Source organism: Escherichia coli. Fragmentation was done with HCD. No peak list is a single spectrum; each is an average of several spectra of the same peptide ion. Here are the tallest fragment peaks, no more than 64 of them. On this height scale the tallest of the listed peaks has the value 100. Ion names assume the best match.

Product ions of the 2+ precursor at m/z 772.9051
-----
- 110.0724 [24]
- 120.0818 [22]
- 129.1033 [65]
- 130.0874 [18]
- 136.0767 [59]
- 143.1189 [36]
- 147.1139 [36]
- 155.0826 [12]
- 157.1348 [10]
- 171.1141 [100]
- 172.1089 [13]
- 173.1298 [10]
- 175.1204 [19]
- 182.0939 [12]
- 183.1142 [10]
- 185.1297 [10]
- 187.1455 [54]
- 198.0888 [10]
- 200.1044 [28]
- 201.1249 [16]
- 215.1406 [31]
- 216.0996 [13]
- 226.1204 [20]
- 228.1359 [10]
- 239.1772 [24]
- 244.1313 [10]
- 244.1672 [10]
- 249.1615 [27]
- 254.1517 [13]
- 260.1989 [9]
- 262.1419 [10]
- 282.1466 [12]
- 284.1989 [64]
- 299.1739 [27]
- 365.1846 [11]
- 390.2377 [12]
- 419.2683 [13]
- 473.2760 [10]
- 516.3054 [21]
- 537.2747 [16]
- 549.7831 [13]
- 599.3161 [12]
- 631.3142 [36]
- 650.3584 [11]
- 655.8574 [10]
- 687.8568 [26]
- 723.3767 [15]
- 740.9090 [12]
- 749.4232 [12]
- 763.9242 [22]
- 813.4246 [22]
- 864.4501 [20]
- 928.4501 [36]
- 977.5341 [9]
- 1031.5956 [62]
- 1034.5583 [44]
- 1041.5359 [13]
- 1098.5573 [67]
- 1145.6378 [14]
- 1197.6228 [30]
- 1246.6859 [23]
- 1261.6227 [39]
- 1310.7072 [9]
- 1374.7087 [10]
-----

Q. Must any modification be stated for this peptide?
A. Yes. The peptide carries the following: oxidation on M10.

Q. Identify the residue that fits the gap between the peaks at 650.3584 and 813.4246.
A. For a gap of 163.0662, the match is tyrosine (Y), with residue mass 163.0633.

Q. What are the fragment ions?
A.
y(1) +K	147.1139
y(2) +D	262.1419
y(3) +K	390.2377
y(4) +M[+15.9949]	537.2747
y(5) +L	650.3584
y(6) +Y	813.4246
y(7) +D	928.4501
y(8) +I	1041.5359
y(9) +G	1098.5573
y(9)++	549.7831
y(10) +Y	1261.6227
y(10)++	631.3142
y(11) +L	1374.7087
y(11)++	687.8568
y(12)++ +A	723.3767
b(2) +VA	171.1141
b(3) +L	284.1989
y(1)-H2O	129.1033
y(1)-NH3	130.0874
y(2)-H2O	244.1313
y(4)-CH4SO	473.2760
y(6)-CH4SO	749.4232
y(7)-CH4SO	864.4501
y(8)-CH4SO	977.5341
y(9)-CH4SO	1034.5583
y(10)-CH4SO	1197.6228
y(10)-CH4SO++	599.3161
y(11)-CH4SO	1310.7072
y(11)-CH4SO++	655.8574
a(2)	143.1189
parent-CH4SO++	740.9090
int. AL-CO	157.1348
int. AL	185.1297
Imm-Y	136.0767

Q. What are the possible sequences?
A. VALYGIDYLM[+15.9949]KDK
Posterior probability: 99%
Close rivals: none close

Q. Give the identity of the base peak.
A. The ion b(2) gives the peak at m/z 171.1141; it corresponds to the first 2 residues (VA), charge 1+.